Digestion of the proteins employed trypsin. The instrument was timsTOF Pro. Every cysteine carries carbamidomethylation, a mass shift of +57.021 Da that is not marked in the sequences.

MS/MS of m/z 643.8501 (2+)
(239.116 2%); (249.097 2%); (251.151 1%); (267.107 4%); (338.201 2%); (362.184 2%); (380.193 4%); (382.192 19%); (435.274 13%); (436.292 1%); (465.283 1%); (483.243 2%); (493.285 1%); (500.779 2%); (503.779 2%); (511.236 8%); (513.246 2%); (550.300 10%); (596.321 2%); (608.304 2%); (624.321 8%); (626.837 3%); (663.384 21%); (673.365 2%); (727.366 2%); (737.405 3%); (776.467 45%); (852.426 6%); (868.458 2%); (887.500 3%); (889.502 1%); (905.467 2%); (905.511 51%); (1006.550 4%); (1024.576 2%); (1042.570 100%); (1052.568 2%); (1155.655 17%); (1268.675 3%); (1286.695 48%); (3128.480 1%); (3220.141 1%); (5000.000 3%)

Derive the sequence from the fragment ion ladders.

The 2+ precursor ion, m/z 643.8501, has neutral mass 1285.686 Da.

y ladder from the C-terminus, baseline water + proton = 19.018:
y(n) 435.274: +416.256 = an unresolved gap
y(n) 550.300: +115.026 = D
y(n) 663.384: +113.084 = L/I
y(n) 776.467: +113.083 = L/I
y(n) 905.511: +129.044 = E
y(n) 1042.570: +137.059 = H
y(n) 1155.655: +113.085 = L/I
From the final y ion to the full peptide (MH+): 131.04 = M

b ladder as read from the N-terminus, with a proton (1.007) as the base:
b(n) 382.192: +381.185 = an unresolved gap
b(n) 511.236: +129.044 = E
b(n) 624.321: +113.085 = L/I
b(n) 737.405: +113.084 = L/I
b(n) 852.426: +115.021 = D
Whole peptide (MH+, less water) minus the last b ion: 416.26 = an unresolved gap

What the steps support is MLHELLD<gap 416.256>; they leave the rest open. L stands for leucine or isoleucine, which have the same mass.

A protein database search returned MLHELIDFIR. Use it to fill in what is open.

416.256: FIR, 416.254 by calculation
Calculated mass 1285.685 Da; observed 1285.686 Da.

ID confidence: confident, 99%
Assignments:
435.274 → y3+
550.300 → y4+
663.384 → y5+
776.467 → y6+
905.511 → y7+
1042.570 → y8+
1155.655 → y9+
382.192 → b3+
511.236 → b4+
624.321 → b5+
737.405 → b6+
852.426 → b7+
887.500 → y7-H2O+
483.243 → a4+
596.321 → a5+
1286.695 → p+
239.116 → int(HE-CO)
249.097 → int(HE-H2O)
251.151 → int(LH)
267.107 → int(HE)
362.184 → int(LHE-H2O)
380.193 → int(LHE)